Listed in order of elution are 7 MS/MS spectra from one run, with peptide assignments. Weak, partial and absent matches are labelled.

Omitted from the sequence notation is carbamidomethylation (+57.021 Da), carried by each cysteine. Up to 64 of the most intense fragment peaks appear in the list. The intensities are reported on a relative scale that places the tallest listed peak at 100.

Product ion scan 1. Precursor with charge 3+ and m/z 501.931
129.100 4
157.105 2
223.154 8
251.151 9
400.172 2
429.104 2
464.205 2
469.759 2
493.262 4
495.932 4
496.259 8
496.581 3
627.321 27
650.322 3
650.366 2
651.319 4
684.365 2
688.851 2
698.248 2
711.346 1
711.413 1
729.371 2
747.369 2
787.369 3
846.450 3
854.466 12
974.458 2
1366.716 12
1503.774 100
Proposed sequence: HLGLNDHADRISR
Confidence: 90%
Chemical formula: C62H102N24O20
Matched intensity: 81%
Backbone bonds with an ion: 4 of 12
Ion assignments:
223.154 → a(2)
251.151 → b(2)
495.932 → p-18^3
496.259 → p-17^3
627.321 → y(11)^2
650.322 → b(6)
787.369 → b(7)
854.466 → y(7)
1366.716 → y(12)
1503.774 → p

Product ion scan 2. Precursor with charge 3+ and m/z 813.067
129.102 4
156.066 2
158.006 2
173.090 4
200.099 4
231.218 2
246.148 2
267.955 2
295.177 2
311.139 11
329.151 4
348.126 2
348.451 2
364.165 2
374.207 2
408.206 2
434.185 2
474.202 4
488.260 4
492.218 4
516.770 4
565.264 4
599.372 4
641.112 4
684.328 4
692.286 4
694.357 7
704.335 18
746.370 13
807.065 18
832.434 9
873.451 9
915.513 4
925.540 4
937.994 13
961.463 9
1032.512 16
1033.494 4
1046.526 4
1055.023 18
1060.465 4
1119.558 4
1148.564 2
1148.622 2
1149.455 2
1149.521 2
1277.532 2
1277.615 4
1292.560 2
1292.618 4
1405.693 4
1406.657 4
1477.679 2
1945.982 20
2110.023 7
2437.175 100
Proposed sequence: EAQYAEEKETLLAEKSENQAR
Confidence: 99%
Chemical formula: C102H165N29O40
Matched intensity: 46%
Backbone bonds with an ion: 10 of 20
Ion assignments:
173.090 → a(2)
311.139 → b(3)-18
329.151 → b(3)
408.206 → y(7)-17^2
474.202 → b(4)-18
488.260 → y(4)
492.218 → b(4)
692.286 → b(6)
704.335 → y(6)
807.065 → p-18^3
832.434 → y(7)
873.451 → y(15)^2
937.994 → y(16)^2
961.463 → y(8)
1032.512 → y(9)
1046.526 → y(18)-17^2
1055.023 → y(18)^2
1060.465 → b(9)-18
1292.618 → b(11)
1405.693 → b(12)
1945.982 → y(17)

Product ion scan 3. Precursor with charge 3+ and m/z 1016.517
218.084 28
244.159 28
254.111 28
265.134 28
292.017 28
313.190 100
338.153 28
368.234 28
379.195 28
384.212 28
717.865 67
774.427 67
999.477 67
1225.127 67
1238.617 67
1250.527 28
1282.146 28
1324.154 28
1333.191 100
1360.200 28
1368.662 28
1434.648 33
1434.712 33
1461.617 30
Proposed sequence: LAQATNSELGNNSVTLPVNNKENYLSTR
Confidence: 60%
Ion assignments:
313.190 → b(3)
717.865 → y(12)^2
774.427 → y(13)^2
1225.127 → y(22)^2
1238.617 → y(10)
1282.146 → y(23)^2
1324.154 → y(24)-17^2
1434.712 → y(12)

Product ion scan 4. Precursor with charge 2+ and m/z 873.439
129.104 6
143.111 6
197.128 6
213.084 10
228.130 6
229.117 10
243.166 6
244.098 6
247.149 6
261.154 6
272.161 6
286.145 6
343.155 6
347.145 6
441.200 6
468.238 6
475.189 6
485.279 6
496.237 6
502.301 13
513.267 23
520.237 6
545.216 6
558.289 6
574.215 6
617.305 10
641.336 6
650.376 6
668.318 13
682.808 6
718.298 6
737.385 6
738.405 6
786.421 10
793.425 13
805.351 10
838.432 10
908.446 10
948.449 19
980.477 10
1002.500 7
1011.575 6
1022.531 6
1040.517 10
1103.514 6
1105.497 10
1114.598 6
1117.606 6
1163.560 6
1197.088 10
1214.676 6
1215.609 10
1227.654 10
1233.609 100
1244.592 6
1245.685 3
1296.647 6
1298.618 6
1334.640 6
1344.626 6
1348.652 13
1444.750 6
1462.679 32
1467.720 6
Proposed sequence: GLINDPDIDGSFQINK
Confidence: 90%
Chemical formula: C76H120N20O27
Matched intensity: 46%
Backbone bonds with an ion: 7 of 15
Ion assignments:
129.104 → y(1)-18
229.117 → internal-DI
261.154 → y(2)
441.200 → internal-DPDI
485.279 → y(4)-17
496.237 → b(5)-17
502.301 → y(4)
513.267 → b(5)
617.305 → y(11)^2
793.425 → y(7)
838.432 → b(8)
908.446 → y(8)
1215.609 → y(11)-18
1233.609 → y(11)
1244.592 → b(12)
1348.652 → y(12)
1462.679 → y(13)
1467.720 → b(14)-18

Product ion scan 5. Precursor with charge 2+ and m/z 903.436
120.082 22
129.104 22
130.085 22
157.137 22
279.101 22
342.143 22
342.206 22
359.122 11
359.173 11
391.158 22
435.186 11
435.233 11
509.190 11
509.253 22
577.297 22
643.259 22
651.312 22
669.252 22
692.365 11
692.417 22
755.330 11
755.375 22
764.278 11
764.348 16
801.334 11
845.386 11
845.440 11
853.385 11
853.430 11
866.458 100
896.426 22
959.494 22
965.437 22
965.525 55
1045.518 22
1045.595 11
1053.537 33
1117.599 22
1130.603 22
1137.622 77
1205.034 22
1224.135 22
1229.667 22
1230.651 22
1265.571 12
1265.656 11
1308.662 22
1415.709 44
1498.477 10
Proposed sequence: FNEDYTAVSEFLTAAK
Confidence: 90%
Chemical formula: C82H120N18O28
Matched intensity: 36%
Backbone bonds with an ion: 4 of 15
Ion assignments:
120.082 → imm. F
130.085 → y(1)-17
359.122 → internal-NED
391.158 → b(3)
509.190 → internal-EDYT
669.252 → b(5)
866.458 → y(8)
965.525 → y(9)
1137.622 → y(11)
1415.709 → y(13)

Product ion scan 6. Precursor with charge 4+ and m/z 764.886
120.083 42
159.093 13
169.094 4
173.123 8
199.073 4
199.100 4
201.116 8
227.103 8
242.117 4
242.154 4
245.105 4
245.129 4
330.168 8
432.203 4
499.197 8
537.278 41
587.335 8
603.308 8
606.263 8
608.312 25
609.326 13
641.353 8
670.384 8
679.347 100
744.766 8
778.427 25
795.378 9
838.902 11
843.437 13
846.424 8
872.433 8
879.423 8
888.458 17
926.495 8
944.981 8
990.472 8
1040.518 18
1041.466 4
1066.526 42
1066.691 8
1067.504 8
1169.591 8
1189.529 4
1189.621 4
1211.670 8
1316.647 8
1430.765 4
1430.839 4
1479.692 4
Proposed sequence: KGEVLSGEMKQECISVIQDFVAAYQAR
Confidence: 90%
Chemical formula: C132H214N36O43S2
Matched intensity: 59%
Backbone bonds with an ion: 10 of 26
Ion assignments:
120.083 → imm. F
169.094 → b(2)-17
537.278 → y(4)
608.312 → y(5)
679.347 → y(6)
778.427 → y(7)
795.378 → b(14)^2
838.902 → b(15)^2
879.423 → b(16)-18^2
944.981 → b(17)^2
990.472 → y(17)-18^2
1040.518 → y(9)
1066.526 → b(19)^2
1169.591 → b(11)-18
1316.647 → b(12)

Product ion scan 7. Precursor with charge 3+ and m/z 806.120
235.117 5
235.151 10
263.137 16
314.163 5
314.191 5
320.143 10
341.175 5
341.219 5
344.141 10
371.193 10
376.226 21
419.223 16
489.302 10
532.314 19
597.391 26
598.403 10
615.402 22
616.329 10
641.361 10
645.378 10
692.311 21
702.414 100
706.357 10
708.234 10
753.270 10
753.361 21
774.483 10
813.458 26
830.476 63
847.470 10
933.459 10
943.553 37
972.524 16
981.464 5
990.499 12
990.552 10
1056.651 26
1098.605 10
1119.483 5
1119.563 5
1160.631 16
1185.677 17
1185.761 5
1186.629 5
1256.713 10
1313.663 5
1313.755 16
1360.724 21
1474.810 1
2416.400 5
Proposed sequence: YVLLTGAGAGSIGAEILQGLISGGAK
Confidence: 90%
Chemical formula: C108H182N28O34
Matched intensity: 58%
Backbone bonds with an ion: 12 of 25
Ion assignments:
263.137 → b(2)
314.191 → y(7)-18^2
371.193 → internal-IGAE
376.226 → b(3)
419.223 → y(5)
489.302 → b(4)
532.314 → y(6)
702.414 → y(8)
813.458 → y(9)-17
830.476 → y(9)
943.553 → y(10)
972.524 → b(11)-18
1056.651 → y(11)
1160.631 → b(13)
1185.677 → y(12)
1256.713 → y(13)
1313.755 → y(14)
1360.724 → b(15)

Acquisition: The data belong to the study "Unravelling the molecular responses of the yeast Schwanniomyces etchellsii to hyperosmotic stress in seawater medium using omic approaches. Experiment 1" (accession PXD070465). Cells lysed, protein cleaned on 1D SDS-PAGE gel, trypsin digestion; nanoLC C18, 45 min gradient, TripleTOF 6600plus in SWATH mode, spectral library from gel slices. Protein cleavage by trypsin. Acquisition was done on TripleTOF 6600+.